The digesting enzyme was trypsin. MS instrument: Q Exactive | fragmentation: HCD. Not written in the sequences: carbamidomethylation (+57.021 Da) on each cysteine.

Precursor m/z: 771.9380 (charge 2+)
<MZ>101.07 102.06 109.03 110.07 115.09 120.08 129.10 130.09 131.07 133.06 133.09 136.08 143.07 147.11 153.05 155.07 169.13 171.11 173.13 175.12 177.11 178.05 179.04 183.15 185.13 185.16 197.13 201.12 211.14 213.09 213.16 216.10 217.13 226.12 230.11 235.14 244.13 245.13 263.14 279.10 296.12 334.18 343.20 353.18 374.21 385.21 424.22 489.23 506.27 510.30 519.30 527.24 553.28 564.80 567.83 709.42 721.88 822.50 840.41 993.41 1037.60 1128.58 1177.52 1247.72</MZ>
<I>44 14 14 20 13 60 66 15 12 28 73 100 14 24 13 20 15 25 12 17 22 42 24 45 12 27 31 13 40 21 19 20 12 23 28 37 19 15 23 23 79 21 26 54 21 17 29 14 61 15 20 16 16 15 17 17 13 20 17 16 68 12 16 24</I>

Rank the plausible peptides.
1. LGVDKPVISQPLYN (99%)

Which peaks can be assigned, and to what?
m/z 101.07: Imm-Q
m/z 133.06: y_1
m/z 136.08: Imm-Y
m/z 171.11: b_2
m/z 279.10: y_2-NH3
m/z 296.12: y_2
m/z 374.21: int(PLY)
m/z 385.21: b_4
m/z 489.23: y_4-NH3
m/z 506.27: y_4
m/z 510.30: b_10-H2O²⁺
m/z 519.30: b_10²⁺
m/z 567.83: b_11²⁺
m/z 709.42: b_7
m/z 822.50: b_8
m/z 1037.60: b_10

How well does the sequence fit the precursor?
Error in ppm: +10.4 (calculated m/z 771.9299).

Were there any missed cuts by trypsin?
Zero.